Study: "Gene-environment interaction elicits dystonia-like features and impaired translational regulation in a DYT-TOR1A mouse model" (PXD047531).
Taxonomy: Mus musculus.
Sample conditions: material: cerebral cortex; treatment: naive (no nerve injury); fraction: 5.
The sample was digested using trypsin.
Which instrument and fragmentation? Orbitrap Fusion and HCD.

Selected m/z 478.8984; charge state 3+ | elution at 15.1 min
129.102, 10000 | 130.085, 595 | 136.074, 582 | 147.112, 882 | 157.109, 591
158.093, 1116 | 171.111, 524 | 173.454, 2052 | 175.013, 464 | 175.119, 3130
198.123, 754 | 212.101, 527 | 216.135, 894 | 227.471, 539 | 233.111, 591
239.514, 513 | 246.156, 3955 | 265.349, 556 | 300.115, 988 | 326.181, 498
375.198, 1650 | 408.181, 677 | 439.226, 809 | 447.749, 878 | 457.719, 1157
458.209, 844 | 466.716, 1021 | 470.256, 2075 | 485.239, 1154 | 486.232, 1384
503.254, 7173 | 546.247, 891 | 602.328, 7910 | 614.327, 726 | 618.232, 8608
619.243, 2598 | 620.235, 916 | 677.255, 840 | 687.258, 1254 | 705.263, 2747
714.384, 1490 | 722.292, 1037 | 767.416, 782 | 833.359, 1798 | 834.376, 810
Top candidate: C[Carbamidomethyl]RGEDSKVQEAR - near certain, 99%
Modified residues: carbamidomethylation on C1
Chemical formula: C55H95N21O22S
Precursor error: +3.7 ppm
Intensity explained: 57%
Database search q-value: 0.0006
Measured neutral mass: 1433.673 Da
Order not shown by the fragments: C1-D5
Fragment ions: 157.11 y1-H2O, 158.09 y1-NH3, 175.12 y1, 198.12 int(SK-H2O), 216.14 int(SK), 246.16 y2, 300.12 b2-NH3, 375.20 y3, 408.18 b7-H2O^2, 458.21 b8-NH3^2, 466.72 b8^2, 486.23 y4-NH3, 503.25 y4, 602.33 y5, 618.23 b5, 687.26 b6-H2O, 705.26 b6, 833.36 b7